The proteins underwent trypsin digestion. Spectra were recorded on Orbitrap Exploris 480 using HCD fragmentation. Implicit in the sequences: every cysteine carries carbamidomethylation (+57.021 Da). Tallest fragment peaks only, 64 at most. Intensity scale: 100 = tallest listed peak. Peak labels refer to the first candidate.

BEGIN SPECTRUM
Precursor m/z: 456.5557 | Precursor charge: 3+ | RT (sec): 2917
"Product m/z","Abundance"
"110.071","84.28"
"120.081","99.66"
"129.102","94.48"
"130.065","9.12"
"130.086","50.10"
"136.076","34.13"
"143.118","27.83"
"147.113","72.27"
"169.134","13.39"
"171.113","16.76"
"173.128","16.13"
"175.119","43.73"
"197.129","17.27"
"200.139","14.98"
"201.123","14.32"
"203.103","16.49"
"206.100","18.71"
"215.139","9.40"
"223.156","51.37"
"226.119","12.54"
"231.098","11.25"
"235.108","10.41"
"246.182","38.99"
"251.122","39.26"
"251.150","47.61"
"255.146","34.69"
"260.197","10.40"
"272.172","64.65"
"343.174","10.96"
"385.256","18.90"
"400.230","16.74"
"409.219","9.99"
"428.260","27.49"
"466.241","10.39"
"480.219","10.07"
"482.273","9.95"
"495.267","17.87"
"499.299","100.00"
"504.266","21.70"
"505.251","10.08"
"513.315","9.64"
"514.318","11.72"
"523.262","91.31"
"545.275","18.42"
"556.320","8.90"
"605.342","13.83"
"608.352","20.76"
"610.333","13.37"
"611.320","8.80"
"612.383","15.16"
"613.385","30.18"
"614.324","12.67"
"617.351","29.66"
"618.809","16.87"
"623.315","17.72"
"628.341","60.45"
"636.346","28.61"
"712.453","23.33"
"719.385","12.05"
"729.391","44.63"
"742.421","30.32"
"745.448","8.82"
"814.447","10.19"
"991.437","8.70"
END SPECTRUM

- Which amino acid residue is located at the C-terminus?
  K = lysine.

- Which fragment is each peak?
  - y1 +K, 147.11
- y2 +V, 246.18
- y4 +EE, 504.27
- y5 +I, 617.35
- y6 +K, 745.45
- y9(2+) +DDN, 545.28
- y10(2+) +F, 618.81
- y1-H2O, 129.10
- y1-NH3, 130.09
- a2, 251.12
- imm(F), 120.08

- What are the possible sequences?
  MFDDNKIEEVK [almost certain]

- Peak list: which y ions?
  y1, y2, y4, y5, y6, y9 and y10.

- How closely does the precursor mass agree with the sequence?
  The calculated m/z comes out at 456.5552, for an error of +1.0 ppm.

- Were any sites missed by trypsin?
  The enzyme failed to cut after K6, giving a count of 1.